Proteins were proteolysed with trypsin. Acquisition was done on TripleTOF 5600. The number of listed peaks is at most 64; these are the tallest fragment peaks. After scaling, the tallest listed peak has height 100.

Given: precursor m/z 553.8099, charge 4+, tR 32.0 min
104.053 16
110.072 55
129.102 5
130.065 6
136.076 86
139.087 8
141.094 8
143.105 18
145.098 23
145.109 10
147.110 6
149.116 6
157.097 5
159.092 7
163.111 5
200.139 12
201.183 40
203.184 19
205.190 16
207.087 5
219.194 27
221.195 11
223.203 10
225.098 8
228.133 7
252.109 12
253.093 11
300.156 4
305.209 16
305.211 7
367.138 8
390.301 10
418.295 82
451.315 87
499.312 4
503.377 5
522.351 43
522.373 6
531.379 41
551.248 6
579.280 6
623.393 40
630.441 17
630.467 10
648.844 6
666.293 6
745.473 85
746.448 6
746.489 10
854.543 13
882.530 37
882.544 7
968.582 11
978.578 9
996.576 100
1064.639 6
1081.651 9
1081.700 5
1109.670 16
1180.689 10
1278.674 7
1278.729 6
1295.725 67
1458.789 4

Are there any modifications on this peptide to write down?
Reportable modification: yes; an iTRAQ 8-plex tag on the N-terminus and an iTRAQ 8-plex tag on K14.

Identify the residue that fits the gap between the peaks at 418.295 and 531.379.
A difference of 113.084 is observed; it matches leucine or isoleucine (L/I), residue mass 113.084.

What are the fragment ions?
m/z 451.315: y1
m/z 522.351: y2
m/z 623.393: y3
m/z 418.295: b1
m/z 531.379: b2
m/z 630.441: b3
m/z 745.473: b4
m/z 882.530: b5
m/z 996.576: b6
m/z 1109.670: b7
m/z 1180.689: b8
m/z 1295.725: b9
m/z 1458.789: b10
m/z 978.578: b6-H2O
m/z 390.301: a1
m/z 503.377: a2
m/z 854.543: a5
m/z 968.582: a6
m/z 200.139: NI-CO internal
m/z 225.098: DH-CO internal
m/z 228.133: NI internal
m/z 252.109: HN internal
m/z 253.093: DH internal
m/z 300.156: IAD internal
m/z 367.138: DHN internal
m/z 104.053: imm M
m/z 110.072: imm H
m/z 136.076: imm Y
m/z 305.211: whole tag

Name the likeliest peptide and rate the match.
- [+304.2054]-LIVDHNIADYMTAK[+304.2054] (99%)